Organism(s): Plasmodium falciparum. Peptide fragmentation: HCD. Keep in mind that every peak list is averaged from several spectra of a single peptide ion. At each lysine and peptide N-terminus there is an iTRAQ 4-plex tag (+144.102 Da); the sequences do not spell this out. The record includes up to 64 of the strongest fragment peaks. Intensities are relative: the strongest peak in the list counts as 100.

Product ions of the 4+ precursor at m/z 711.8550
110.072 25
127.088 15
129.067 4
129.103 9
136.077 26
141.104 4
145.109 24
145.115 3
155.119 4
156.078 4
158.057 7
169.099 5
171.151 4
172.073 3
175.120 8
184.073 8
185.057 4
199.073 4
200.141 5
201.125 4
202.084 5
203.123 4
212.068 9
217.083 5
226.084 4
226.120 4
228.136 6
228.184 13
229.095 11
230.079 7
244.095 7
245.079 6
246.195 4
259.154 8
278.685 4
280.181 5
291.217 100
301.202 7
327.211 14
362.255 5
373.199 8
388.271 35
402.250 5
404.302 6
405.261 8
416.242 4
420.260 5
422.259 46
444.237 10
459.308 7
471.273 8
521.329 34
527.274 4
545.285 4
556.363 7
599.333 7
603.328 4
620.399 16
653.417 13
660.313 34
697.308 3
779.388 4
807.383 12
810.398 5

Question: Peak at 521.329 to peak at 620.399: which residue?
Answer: The peaks are 99.070 apart, matching valine (V) with residue mass 99.068.

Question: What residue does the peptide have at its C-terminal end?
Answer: K = lysine.

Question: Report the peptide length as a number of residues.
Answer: A total of 21 residues.

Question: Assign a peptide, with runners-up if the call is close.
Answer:
  NNATDFIDTKNDNNNNMVVMK	99%

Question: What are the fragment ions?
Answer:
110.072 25 none
127.088 15 none
129.067 4 none
129.103 9 none
136.077 26 none
141.104 4 none
145.109 24 intact tag
145.115 3 none
155.119 4 none
156.078 4 none
158.057 7 none
169.099 5 none
171.151 4 none
172.073 3 none
175.120 8 none
184.073 8 none
185.057 4 none
199.073 4 int(TD-H2O)
200.141 5 none
201.125 4 none
202.084 5 int(ND-CO)
203.123 4 y2-NH3++
212.068 9 none
217.083 5 int(TD)
226.084 4 none
226.120 4 none
228.136 6 none
228.184 13 none
229.095 11 int(NN)
230.079 7 int(ND)
244.095 7 none
245.079 6 none
246.195 4 none
259.154 8 b1+
278.685 4 none
280.181 5 none
291.217 100 y1+
301.202 7 none
327.211 14 none
362.255 5 none
373.199 8 b2+
388.271 35 none
402.250 5 none
404.302 6 none
405.261 8 none
416.242 4 a3+
420.260 5 none
422.259 46 y2+
444.237 10 b3+
459.308 7 none
471.273 8 none
521.329 34 y3+
527.274 4 b4-H2O+
545.285 4 b4+
556.363 7 none
599.333 7 none
603.328 4 int(DTKN)
620.399 16 y4+
653.417 13 none
660.313 34 b5+
697.308 3 none
779.388 4 a6+
807.383 12 b6+
810.398 5 none

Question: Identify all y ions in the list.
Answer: y1, y2, y3 and y4.

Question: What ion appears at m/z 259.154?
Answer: m/z 259.154 is due to b1+, that is, the first residue (N), charge 1+.

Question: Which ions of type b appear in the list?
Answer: b1, b2, b3, b4, b5 and b6.